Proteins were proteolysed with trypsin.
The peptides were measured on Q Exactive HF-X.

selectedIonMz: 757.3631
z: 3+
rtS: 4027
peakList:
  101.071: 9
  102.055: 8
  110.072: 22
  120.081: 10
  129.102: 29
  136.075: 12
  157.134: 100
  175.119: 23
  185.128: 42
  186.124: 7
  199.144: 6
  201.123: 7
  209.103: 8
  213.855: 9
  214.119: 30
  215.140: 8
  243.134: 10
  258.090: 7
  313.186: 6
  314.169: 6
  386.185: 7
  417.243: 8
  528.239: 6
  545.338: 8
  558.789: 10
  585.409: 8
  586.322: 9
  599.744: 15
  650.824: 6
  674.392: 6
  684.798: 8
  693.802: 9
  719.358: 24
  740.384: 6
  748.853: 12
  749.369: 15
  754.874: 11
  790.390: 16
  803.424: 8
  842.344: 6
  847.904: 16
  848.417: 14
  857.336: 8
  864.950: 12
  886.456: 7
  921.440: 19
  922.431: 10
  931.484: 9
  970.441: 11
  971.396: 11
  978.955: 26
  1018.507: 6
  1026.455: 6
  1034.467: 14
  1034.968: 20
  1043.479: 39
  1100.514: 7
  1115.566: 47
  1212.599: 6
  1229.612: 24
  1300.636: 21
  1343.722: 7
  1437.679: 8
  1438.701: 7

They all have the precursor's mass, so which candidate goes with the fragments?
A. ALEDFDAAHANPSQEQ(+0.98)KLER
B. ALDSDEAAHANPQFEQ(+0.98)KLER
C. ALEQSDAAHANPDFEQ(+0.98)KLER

A
For the b and y ions, the match counts are 21 for A, 8 for B and 9 for C.

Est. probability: 0.98
Fragment assignments: {"101.071": "Q immonium", "102.055": "E immonium", "110.072": "H immonium", "120.081": "F immonium", "157.134": "a2", "175.119": "y1", "185.128": "b2", "209.103": "int(AH)", "215.140": "int(LE-CO)", "243.134": "int(LE)", "314.169": "b3", "417.243": "y3", "545.338": "y4", "650.824": "y11 2+", "674.392": "y5", "719.358": "y12 2+", "754.874": "y13 2+", "790.390": "y14 2+", "803.424": "y6", "847.904": "y15 2+", "921.440": "y16 2+", "931.484": "y7", "970.441": "b9", "978.955": "y17 2+", "1018.507": "y8", "1034.467": "y18-H2O 2+", "1034.968": "y18-NH3 2+", "1043.479": "y18 2+", "1115.566": "y9", "1212.599": "y10-NH3", "1229.612": "y10", "1300.636": "y11"}